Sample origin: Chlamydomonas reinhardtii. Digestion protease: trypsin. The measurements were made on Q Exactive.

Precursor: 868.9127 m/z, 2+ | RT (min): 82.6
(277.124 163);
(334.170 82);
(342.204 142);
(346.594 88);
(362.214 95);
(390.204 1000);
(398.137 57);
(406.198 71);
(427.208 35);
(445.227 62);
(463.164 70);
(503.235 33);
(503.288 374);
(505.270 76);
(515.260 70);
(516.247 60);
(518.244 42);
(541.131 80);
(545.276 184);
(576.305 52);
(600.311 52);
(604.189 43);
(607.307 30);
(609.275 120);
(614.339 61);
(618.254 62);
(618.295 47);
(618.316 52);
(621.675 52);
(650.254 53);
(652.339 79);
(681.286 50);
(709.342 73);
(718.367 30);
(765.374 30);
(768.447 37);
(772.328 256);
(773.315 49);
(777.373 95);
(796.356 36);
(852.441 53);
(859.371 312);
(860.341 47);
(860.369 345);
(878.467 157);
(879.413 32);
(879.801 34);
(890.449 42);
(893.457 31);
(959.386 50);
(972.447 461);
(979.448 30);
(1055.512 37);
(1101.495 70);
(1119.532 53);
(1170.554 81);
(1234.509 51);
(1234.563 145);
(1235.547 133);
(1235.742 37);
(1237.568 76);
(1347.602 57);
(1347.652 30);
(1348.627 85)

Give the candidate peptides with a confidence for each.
{"[Acetyl]-AYILDFLSYM[Oxidation]WEK": "98%"}

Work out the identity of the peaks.
609.275 → y4
772.328 → y5
859.371 → y6
972.447 → y7
1119.532 → y8
1234.563 → y9
1347.652 → y10
390.204 → b3
503.288 → b4
618.316 → b5
765.374 → b6
878.467 → b7
545.276 → y4-64
1101.495 → y8-18
1170.554 → y9-64
600.311 → b5-18
362.214 → a3
342.204 → internal ILD
398.137 → internal SYM[Oxidation]
463.164 → internal M[Oxidation]WE
505.270 → internal YILD
860.369 → y6 13C

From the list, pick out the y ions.
y4, y5, y6, y7, y8, y9 and y10.

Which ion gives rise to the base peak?
That peak, m/z 390.204, is b3: the first 3 residues (AYI), charge 1+.

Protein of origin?
Mitochondrial NADH:ubiquinone oxidoreductase 16 kDa subunit (CHLRE_08g378050v5, Q6QAY0), residues 2 to 14.

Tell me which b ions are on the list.
b3, b4, b5, b6 and b7.